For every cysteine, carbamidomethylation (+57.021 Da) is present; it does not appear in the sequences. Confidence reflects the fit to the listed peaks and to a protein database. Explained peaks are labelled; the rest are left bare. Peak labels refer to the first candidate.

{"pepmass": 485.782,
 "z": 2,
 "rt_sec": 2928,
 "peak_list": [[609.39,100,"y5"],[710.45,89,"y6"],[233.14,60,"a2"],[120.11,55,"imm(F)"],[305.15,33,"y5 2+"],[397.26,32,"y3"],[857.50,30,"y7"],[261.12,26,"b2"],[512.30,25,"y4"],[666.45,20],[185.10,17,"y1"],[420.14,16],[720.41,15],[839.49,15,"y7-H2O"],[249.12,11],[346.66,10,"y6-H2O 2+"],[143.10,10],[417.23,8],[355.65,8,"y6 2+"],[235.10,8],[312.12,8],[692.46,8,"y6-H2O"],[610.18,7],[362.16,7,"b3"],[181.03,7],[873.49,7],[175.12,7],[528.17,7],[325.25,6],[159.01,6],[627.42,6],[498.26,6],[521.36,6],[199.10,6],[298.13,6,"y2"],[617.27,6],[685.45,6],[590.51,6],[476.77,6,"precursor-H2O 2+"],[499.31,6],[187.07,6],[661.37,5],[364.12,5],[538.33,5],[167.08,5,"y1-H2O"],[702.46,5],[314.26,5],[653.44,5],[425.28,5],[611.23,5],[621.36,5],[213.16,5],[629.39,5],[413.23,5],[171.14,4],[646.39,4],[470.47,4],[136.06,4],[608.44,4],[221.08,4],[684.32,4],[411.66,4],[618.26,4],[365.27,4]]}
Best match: LFTPDVIR[Label:13C(6)15N(4)]
How sure: 0.99
Mods: a heavy SILAC label on R8; Calculated monoisotopic mass: 969.5523 Da; Matched intensity: 64%; From protein: NAD-dependent malic enzyme, mitochondrial (ME2, P23368); Location: 398-405; Taxon: Homo sapiens; Order taken from the database: none

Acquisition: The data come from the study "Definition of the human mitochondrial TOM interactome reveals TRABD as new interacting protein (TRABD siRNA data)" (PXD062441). Sampled organism(s): Homo sapiens. Sample conditions: strain: HEK293 Flp-In T-REx; material: whole cell lysate; medium: SILAC DMEM high glucose with 10% dialyzed FBS; time: 72 h after siRNA transfection; silac mix: TRABD siRNA versus non-targeting siRNA. The protease here was trypsin. Mass spectrometer Orbitrap Ascend, fragmentation HCD. Fragment tolerance: 0.5 m/z.